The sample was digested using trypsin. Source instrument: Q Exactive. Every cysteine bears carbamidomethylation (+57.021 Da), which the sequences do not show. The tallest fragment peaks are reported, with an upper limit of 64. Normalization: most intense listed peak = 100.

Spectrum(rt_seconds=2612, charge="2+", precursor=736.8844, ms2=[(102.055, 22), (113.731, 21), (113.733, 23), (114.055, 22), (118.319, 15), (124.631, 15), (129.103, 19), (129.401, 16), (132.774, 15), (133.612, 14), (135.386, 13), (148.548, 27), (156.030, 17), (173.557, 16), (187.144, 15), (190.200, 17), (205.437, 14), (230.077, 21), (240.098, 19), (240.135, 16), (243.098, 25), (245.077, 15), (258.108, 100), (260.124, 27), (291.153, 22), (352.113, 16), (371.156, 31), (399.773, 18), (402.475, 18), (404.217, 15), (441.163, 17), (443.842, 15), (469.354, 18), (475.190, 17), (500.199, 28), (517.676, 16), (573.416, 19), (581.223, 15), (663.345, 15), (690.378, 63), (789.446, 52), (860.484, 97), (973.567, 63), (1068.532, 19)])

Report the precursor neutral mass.
Take the m/z, subtract 1.00728, multiply what remains by 2, and you get 1471.754 Da.

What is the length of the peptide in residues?
It has 13 residues.

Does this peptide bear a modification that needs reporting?
Yes. The peptide carries the following: acetylation on the N-terminus.

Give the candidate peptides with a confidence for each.
1) [Acetyl]-AEQEIAVGETQKK [0.99]

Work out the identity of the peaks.
mz,ion
102.055,immonium E
114.055,b1
129.103,y1-H2O
243.098,b2
371.156,b3
500.199,b4
690.378,y6
789.446,y7
860.484,y8
973.567,y9

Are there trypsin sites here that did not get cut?
Yes; the enzyme missed 1, after K12.

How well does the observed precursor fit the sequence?
Error +1.6 ppm vs. calculated m/z 736.8832.

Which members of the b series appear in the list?
b1, b2, b3 and b4.